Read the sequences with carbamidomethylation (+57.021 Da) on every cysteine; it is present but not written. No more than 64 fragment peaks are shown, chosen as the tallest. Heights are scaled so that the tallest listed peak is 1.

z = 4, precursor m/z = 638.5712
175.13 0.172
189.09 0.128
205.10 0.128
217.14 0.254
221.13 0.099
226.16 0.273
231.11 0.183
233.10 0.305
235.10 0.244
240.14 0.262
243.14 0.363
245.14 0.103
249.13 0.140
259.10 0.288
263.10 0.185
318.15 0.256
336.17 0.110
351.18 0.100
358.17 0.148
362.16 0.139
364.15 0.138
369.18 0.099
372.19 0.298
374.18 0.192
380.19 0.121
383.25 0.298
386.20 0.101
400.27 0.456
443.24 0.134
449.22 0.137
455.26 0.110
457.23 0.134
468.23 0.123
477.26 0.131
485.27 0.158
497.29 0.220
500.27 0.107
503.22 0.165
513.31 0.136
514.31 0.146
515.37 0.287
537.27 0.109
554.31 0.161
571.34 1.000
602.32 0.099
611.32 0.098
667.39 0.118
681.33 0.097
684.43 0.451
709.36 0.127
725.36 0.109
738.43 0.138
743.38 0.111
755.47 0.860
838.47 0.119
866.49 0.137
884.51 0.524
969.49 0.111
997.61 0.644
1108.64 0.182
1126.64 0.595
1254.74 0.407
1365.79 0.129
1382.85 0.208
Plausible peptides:
- TSFTMMIEEVQKELEALGNPKR 99%
Mods: none
Molecular formula: C110H183N29O36S2
Calculated monoisotopic mass: 2550.2822 Da
Matched intensity: 53%
Backbone bonds with an ion: 13 of 21
Organism: Sparus aurata
Observed mass: 2550.256 Da
Ion assignments:
175.13 0.172 "y1"
189.09 0.128 "b2"
205.10 0.128 "?"
217.14 0.254 "?"
221.13 0.099 "?"
226.16 0.273 "?"
231.11 0.183 "?"
233.10 0.305 "?"
235.10 0.244 "?"
240.14 0.262 "?"
243.14 0.363 "?"
245.14 0.103 "?"
249.13 0.140 "?"
259.10 0.288 "?"
263.10 0.185 "?"
318.15 0.256 "b3-H2O"
336.17 0.110 "b3"
351.18 0.100 "?"
358.17 0.148 "?"
362.16 0.139 "?"
364.15 0.138 "?"
369.18 0.099 "?"
372.19 0.298 "?"
374.18 0.192 "?"
380.19 0.121 "?"
383.25 0.298 "y3-NH3"
386.20 0.101 "?"
400.27 0.456 "y3"
443.24 0.134 "?"
449.22 0.137 "?"
455.26 0.110 "?"
457.23 0.134 "?"
468.23 0.123 "?"
477.26 0.131 "?"
485.27 0.158 "?"
497.29 0.220 "y4-NH3"
500.27 0.107 "?"
503.22 0.165 "?"
513.31 0.136 "?"
514.31 0.146 "y4"
515.37 0.287 "?"
537.27 0.109 "?"
554.31 0.161 "y5-NH3"
571.34 1.000 "y5"
602.32 0.099 "?"
611.32 0.098 "?"
667.39 0.118 "y6-NH3"
681.33 0.097 "b6-H2O"
684.43 0.451 "y6"
709.36 0.127 "?"
725.36 0.109 "?"
738.43 0.138 "y7-NH3"
743.38 0.111 "?"
755.47 0.860 "y7"
838.47 0.119 "?"
866.49 0.137 "y8-H2O"
884.51 0.524 "y8"
969.49 0.111 "?"
997.61 0.644 "y9"
1108.64 0.182 "y19++ or y10-H2O"
1126.64 0.595 "y10"
1254.74 0.407 "y11"
1365.79 0.129 "y12-NH3"
1382.85 0.208 "y12"

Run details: The sample material stems from Sparus aurata. Liver lysed in urea/thiourea/CHAPS buffer with TissueLyser; filter-aided sample preparation (reduction, alkylation, trypsin); nanoLC (NanoAcquity) coupled to Q-TOF Ultima MS/MS; Sequest-HT in Proteome Discoverer; label-free quantification. Sample conditions: material: liver (pool of three fish); time: t0 (start, 18 °C); medium: experimental feed formulation; setting: recirculating aquaculture system tanks; extract: urea/thiourea/CHAPS protein extract, filter-aided tryptic digest. The proteins had been digested by trypsin. Instrument used: Q-Tof Ultima. Fragment tolerance: 0.5 m/z.